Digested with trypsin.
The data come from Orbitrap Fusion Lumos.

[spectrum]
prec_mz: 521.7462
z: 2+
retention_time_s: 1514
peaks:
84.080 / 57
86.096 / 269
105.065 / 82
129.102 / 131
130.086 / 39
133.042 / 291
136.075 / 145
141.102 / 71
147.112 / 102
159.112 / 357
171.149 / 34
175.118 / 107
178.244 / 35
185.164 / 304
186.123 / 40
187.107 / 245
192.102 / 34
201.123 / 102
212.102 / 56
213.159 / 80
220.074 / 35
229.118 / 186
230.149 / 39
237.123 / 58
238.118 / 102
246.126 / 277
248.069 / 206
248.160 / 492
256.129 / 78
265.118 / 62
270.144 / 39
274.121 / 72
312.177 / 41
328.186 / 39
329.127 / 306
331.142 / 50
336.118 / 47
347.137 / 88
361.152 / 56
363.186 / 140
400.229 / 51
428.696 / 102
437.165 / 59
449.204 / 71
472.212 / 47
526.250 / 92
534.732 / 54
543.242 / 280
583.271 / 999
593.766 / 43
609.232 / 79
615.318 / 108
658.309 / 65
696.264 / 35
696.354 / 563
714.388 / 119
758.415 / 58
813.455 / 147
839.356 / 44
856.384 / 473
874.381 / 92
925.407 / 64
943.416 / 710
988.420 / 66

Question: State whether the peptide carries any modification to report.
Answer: Yes, it is modified: carbamidomethylation on C3.

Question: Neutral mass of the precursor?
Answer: The calculation (m/z − 1.00728) × 2 returns 1041.478 Da.

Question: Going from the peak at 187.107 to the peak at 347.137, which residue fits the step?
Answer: The gap amounts to 160.030; the matching residue is cysteine (C) with carbamidomethylation at residue mass 160.031.

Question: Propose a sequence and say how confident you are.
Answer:
  VSC[+57.0215]IGYDTK (confidence 99%)

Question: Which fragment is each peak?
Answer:
- y1, 147.112
- y2, 248.160
- y3, 363.186
- y4, 526.250
- y5, 583.271
- y6, 696.354
- y7, 856.384
- y7²⁺, 428.696
- y8, 943.416
- y8²⁺, 472.212
- b2, 187.107
- b3, 347.137
- y1-H2O, 129.102
- y1-NH3, 130.086
- y2-H2O, 230.149
- y7-NH3, 839.356
- y8-H2O, 925.407
- b3-H2O, 329.127
- a2, 159.112
- int(SC[+57.0215]-CO), 220.074
- int(C[+57.0215]I-CO), 246.126
- int(SC[+57.0215]), 248.069
- int(C[+57.0215]I), 274.121
- int(C[+57.0215]IG), 331.142
- int(GYD), 336.118
- int(SC[+57.0215]I), 361.152
- int(GYDT), 437.165
- int(IGYD), 449.204
- imm(K-NH3), 84.080
- imm(L/I), 86.096
- imm(C(cam)), 133.042
- imm(Y), 136.075

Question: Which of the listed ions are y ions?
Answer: y1, y2, y3, y4, y5, y6, y7 and y8.

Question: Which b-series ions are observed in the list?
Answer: b2 and b3.

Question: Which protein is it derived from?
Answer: TonB-dependent receptor (CLI71_04205, A0A2A6EGH3), residues 76 to 84 (not unique: other genes encoding it, 6).